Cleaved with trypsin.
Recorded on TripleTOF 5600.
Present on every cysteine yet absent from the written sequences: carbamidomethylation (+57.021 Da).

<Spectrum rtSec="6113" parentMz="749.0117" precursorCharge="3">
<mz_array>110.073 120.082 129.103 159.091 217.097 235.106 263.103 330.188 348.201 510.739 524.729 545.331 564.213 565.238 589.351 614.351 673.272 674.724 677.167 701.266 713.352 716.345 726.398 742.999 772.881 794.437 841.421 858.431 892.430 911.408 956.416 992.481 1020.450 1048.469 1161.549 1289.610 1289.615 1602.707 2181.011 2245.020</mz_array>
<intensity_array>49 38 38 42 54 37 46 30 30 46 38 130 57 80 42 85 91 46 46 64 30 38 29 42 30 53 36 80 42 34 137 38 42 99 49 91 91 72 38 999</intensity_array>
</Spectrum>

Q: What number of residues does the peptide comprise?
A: Its length is 18 residues.

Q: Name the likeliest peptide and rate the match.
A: FDWDHPLHLQPM(+15.99)S(+79.97)PTTVK
Confidence in the match: 0.98

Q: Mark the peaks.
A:
110.073: imm(H)
120.082: imm(F)
129.103: y1-H2O+
159.091: imm(W)
235.106: a2+
263.103: b2+
524.729: b8++
545.331: y5+
564.213: b4+
589.351: int(PLHLQ)
614.351: y6-H3PO4+
673.272: a5+
701.266: b5+
716.345: precursor-H3PO4+++
742.999: precursor-H2O+++
772.881: y13++
841.421: y14++
858.431: y8-H3PO4+
911.408: b7+
956.416: y8+
1048.469: b8+
1161.549: b9+
1289.610: b10+
1602.707: b13-H3PO4+
2245.020: precursor+

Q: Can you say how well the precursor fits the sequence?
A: Theoretical m/z = 749.0098, thus error = +2.6 ppm.

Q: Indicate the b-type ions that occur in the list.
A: b2, b4, b5, b7, b8, b9 and b10.

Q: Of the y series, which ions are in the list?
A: y5, y8, y13 and y14.

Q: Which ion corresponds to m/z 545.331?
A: At m/z 545.331: y5+, corresponding to the last 5 residues (PTTVK), charge 1+.